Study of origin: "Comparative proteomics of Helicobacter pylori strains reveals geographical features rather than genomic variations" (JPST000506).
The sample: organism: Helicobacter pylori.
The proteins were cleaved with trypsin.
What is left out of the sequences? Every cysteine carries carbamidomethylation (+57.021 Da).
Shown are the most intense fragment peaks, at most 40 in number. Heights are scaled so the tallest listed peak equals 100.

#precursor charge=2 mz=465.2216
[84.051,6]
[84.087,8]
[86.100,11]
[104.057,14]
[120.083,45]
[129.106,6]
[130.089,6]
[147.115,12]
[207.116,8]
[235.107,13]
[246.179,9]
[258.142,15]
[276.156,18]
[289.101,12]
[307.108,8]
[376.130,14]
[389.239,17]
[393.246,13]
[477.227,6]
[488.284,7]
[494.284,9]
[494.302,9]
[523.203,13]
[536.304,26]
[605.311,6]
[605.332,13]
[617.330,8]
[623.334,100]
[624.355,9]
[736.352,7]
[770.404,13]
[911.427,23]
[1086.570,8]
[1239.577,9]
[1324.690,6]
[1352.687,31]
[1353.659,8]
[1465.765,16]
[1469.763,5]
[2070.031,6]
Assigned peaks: 120.083: immonium F, 130.089: y1-NH3, 147.115: y1, 235.107: internal FS, 258.142: y2-H2O, 276.156: y2, 289.101: b2-H2O, 307.108: b2, 376.130: b3-H2O, 389.239: y3, 523.203: b4-H2O, 536.304: y4, 605.332: y5-H2O, 623.334: y5, 770.404: y6
Peptide: (+27.99)-MFSFLEK [probable, 85%]
Modified residues: formylation on the N-terminus
Molecular formula: C44H64N8O12S
Calculated monoisotopic mass: 928.4364 Da
Error: -8.4 ppm
Explained intensity: 57%
Order not fixed by the main ion series: none